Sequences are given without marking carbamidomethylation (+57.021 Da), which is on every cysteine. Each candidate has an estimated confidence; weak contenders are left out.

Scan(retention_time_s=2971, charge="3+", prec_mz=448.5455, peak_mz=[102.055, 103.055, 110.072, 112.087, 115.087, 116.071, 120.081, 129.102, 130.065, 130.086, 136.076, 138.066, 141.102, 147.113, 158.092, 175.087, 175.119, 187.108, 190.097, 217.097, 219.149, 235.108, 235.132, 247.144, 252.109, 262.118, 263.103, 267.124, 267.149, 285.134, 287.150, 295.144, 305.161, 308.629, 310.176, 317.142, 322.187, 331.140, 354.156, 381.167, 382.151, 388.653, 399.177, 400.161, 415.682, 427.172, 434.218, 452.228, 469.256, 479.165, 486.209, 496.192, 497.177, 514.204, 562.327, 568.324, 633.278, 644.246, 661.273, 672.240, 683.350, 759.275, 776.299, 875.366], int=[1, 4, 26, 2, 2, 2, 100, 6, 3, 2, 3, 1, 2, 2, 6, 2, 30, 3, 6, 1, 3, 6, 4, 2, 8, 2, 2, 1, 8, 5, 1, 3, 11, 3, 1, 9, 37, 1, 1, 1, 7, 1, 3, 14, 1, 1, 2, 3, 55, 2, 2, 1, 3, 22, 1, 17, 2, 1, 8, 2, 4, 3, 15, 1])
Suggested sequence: DFHNFN(deam)VFFR
Probability correct: 0.99
Competing matches: nothing close
Theoretical neutral mass: 1342.6095 Da; Precursor mass error: +3.9 ppm; Intensity explained: 86%; Cleavages seen: 8 of 9; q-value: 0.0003; Protein's organism: Coprothermobacter proteolyticus; Measured neutral mass: 1342.615 Da
Explained peaks: 110.07: H immonium, 112.09: R-NH3 immonium, 120.08: F immonium, 158.09: y(1)-NH3+, 175.12: y(1)+, 219.15: VF-CO internal, 235.11: a(2)+, 235.13: y(3)++, 247.14: VF internal, 252.11: HN internal, 262.12: NF internal, 263.10: b(2)+, 267.15: FF-CO internal, 285.13: FH internal, 295.14: FF internal, 305.16: y(2)-NH3+, 322.19: y(2)+, 331.14: b(5)++, 382.15: b(3)-H2O+, 388.65: b(6)++, 399.18: FHN internal, 400.16: b(3)+, 452.23: y(3)-NH3+, 469.26: y(3)+, 486.21: a(4)+, 496.19: b(4)-H2O+, 497.18: b(4)-NH3+, 514.20: b(4)+, 568.32: y(4)+, 633.28: a(5)+, 644.25: b(5)-NH3+, 661.27: b(5)+, 683.35: y(5)+, 759.28: b(6)-NH3+, 776.30: b(6)+, 875.37: b(7)+

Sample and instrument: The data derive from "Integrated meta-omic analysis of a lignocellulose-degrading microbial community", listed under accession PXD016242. Recorded for this sample: organism: SEM1b microbial consortium (Ruminiclostridium thermocellum, Coprothermobacter proteolyticus, Methanothermobacter thermautotrophicus and others); material: cells from culture; medium: spruce cellulose medium; time: 23 h. The proteins had been digested by trypsin. MS/MS on Q Exactive, fragmentation by HCD.